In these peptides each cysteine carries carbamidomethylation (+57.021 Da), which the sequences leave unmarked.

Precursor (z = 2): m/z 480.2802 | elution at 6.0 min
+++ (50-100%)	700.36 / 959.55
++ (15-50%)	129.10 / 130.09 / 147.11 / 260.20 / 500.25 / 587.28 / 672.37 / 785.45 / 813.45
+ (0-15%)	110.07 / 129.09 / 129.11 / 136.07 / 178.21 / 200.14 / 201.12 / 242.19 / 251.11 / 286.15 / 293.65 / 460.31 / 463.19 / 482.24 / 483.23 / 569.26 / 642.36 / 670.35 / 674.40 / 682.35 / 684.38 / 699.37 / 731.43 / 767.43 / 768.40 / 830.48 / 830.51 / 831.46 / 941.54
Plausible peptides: {"ERVDSLLK": "99%"}
Modified residues: none | Elemental formula: C41H74N12O14 | Mass error: +1.1 ppm | Bond coverage: 6 of 7 | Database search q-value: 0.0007 | Residues whose order the peaks leave open: V3-D4
Annotation:
m/z 959.55: prec
m/z 700.36: b_6
m/z 813.45: b_7
m/z 147.11: y_1
m/z 785.45: a_7
m/z 587.28: b_5
m/z 672.37: a_6
m/z 130.09: y_1-17
m/z 129.10: y_1-18
m/z 260.20: y_2
m/z 500.25: b_4
m/z 682.35: b_6-18
m/z 569.26: b_5-18
m/z 830.51: y_7
m/z 460.31: y_4
m/z 674.40: y_6
m/z 242.19: y_2-18
m/z 129.11: imm. R
m/z 286.15: b_2
m/z 482.24: b_4-18
m/z 201.12: internal-SL

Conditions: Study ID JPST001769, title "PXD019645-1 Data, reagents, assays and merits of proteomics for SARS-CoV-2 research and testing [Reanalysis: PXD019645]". Digest: trypsin. The data come from Orbitrap Fusion Lumos.